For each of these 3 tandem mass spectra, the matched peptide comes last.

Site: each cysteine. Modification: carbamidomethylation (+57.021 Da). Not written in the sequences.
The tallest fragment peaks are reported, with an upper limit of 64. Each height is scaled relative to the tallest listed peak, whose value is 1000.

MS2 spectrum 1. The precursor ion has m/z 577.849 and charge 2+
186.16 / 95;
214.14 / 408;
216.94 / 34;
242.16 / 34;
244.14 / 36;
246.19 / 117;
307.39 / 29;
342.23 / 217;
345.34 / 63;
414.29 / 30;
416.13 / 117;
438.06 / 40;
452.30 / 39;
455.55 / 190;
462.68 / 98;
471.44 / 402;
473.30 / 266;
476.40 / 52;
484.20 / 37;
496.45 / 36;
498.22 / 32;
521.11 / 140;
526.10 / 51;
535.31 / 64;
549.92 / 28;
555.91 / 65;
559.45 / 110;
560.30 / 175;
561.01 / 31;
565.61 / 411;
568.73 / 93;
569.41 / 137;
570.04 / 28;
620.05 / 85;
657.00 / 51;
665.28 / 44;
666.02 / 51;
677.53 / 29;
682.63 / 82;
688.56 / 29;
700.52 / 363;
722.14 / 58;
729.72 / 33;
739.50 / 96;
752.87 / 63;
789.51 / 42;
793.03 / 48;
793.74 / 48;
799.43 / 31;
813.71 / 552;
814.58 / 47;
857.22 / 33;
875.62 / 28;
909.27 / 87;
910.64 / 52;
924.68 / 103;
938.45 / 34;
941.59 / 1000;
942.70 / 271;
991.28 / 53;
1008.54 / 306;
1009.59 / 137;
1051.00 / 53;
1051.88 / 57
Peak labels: 246.19 y2 +VK | 345.34 y3 +V | 416.13 y4 +A | 473.30 y5 +G | 700.52 y7 +NI | 813.71 y8 +I | 941.59 y9 +Q | 471.44 y9(2+) | 521.11 y10(2+) +V | 214.14 b2 +NV | 342.23 b3 +Q | 739.50 b7 | 1008.54 b10 +AVV | 924.68 y9-17 | 665.28 b6-17 | 186.16 a2 | 568.73 precursor-18(2+) | 814.58 y8 isotope | 942.70 y9 isotope | 1009.59 b10 isotope
Matches:
* NVQINIGAVVK: 99%
Mods: none
Formula: C51H91N15O15
Measured neutral mass: 1153.683 Da
Residues the ladder does not order: N5-I6

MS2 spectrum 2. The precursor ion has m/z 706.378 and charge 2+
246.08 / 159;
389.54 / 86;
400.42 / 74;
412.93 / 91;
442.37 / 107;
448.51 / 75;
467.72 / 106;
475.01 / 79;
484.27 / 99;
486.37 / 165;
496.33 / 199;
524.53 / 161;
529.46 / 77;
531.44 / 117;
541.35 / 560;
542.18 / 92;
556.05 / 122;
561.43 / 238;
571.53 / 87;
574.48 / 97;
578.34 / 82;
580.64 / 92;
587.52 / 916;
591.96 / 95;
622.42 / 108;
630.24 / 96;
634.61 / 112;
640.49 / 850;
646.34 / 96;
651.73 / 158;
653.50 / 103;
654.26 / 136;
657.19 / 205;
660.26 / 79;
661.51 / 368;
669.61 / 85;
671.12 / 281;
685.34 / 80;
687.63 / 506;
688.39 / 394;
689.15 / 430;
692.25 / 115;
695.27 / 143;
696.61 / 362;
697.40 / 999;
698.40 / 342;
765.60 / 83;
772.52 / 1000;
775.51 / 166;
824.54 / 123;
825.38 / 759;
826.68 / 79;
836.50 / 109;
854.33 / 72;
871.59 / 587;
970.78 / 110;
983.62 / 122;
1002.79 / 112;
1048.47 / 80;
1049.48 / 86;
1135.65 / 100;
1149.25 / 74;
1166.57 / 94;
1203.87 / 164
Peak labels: 246.08 y2 +VK | 587.52 y5 +PDE | 772.52 y7 +GQ | 871.59 y8 +V | 970.78 y9 +V | 657.19 y13(2+) | 442.37 b5 | 541.35 b6 +V | 640.49 b7 +V | 825.38 b9 +GQ | 1166.57 b12 +PDE | 854.33 y8-17 | 622.42 b7-18 | 542.18 b6 isotope
Matches:
* VAEAAVVGQPDEVK: 98%
Mods: none
Formula: C61H102N16O22
Measured neutral mass: 1410.741 Da
Residues the ladder does not order: A2-A5, G8-Q9, P10-E12, V13-K14

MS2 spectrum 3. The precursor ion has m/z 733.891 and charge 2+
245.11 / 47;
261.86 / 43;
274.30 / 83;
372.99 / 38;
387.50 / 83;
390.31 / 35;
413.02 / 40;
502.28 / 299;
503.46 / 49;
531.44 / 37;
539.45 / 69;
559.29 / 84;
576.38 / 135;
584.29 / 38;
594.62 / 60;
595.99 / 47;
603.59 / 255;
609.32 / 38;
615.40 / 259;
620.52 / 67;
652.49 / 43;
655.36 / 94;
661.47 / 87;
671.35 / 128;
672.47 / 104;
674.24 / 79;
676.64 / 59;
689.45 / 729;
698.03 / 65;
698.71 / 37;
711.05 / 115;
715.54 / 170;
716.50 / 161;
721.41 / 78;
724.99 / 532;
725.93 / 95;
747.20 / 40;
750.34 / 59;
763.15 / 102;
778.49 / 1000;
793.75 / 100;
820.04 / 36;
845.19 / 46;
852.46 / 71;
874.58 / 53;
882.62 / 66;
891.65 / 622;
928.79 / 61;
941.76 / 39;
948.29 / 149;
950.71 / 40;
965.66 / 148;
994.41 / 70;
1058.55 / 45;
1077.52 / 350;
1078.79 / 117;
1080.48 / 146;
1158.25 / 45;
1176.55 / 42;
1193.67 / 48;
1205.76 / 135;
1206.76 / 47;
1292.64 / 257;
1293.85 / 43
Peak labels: 274.30 y2 +VR | 387.50 y3 +I | 502.28 y4 +D | 615.40 y5 +L | 778.49 y6 +Y | 891.65 y7 +I | 1077.52 y8 +W | 539.45 y8(2+) | 1205.76 y9 +Q | 603.59 y9(2+) | 390.31 b3 +FNQ | 576.38 b4 +W | 689.45 b5 +I | 852.46 b6 +Y | 965.66 b7 +L | 1080.48 b8 +D | 1193.67 b9 +I | 1292.64 b10 +V | 874.58 y7-17 | 245.11 b2-17 | 559.29 b4-17 | 671.35 b5-18 | 1176.55 b9-17 | 661.47 a5 | 724.99 precursor-18(2+) | 503.46 y4 isotope | 1206.76 y9 isotope
Matches:
* FNQWIYLDIVR: 99%
Mods: none
Formula: C71H103N17O17
Measured neutral mass: 1465.767 Da
Residues the ladder does not order: F1-N2

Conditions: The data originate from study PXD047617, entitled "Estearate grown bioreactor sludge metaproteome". Proteolysis: trypsin. Peptides were fragmented with CID. Fragment masses are of low resolution, good to about 0.5 m/z.